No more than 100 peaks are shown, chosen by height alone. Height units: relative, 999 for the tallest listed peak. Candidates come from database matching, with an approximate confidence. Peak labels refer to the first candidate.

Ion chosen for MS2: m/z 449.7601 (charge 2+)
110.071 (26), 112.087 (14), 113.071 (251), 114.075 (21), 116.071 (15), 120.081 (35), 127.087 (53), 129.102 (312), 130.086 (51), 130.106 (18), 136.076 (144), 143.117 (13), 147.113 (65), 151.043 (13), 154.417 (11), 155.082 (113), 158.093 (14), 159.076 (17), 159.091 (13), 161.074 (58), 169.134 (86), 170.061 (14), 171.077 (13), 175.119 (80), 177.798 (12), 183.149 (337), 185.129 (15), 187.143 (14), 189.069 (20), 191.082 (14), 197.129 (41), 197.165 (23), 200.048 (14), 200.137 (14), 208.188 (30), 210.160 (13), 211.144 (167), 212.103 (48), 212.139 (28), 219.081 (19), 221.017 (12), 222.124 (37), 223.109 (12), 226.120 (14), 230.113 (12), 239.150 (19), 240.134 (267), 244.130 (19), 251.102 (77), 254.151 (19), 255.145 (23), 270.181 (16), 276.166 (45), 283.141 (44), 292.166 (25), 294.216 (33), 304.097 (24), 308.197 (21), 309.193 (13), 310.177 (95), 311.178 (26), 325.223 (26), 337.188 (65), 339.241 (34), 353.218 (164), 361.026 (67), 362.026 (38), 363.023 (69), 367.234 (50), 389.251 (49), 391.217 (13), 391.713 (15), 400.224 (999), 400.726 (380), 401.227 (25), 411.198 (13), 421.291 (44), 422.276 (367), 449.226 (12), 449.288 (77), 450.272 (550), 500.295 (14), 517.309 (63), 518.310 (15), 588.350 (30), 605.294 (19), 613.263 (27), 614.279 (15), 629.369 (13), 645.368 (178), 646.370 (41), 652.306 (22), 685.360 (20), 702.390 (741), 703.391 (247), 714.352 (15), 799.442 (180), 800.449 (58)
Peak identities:
  175.119 y1+ +R
  276.166 y2+ +T
  389.251 y3+ +L
  517.309 y4+ +Q
  588.350 y5+ +A
  645.368 y6+ +G
  702.390 y7+ +G
  799.442 y8+ +P
  400.224 y8++
  197.129 b2+ +VP
  254.151 b3+ +G
  158.093 y1-NH3+
  685.360 y7-NH3+
  391.217 y8-H2O++
  391.713 y8-NH3++
  169.134 a2+
  127.087 int(PG-CO)
  155.082 int(PG)
  212.103 int(PGG)
  283.141 int(PGGA)
  411.198 int(PGGAQ)
  112.087 immonium R-NH3
  400.726 y8++ isotope
  401.227 y8++ 2nd isotope
  518.310 y4+ isotope
  646.370 y6+ isotope
  703.391 y7+ isotope
  800.449 y8+ isotope
Assignment: VPGGAQLTR
How sure: 99%
Mods: none | Calculated mass: 897.5032 Da | Error: +2.7 ppm | Matched intensity: 46%

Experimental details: Proteins were proteolysed with trypsin. For these measurements the instrument was Q Exactive and fragmentation was done by HCD.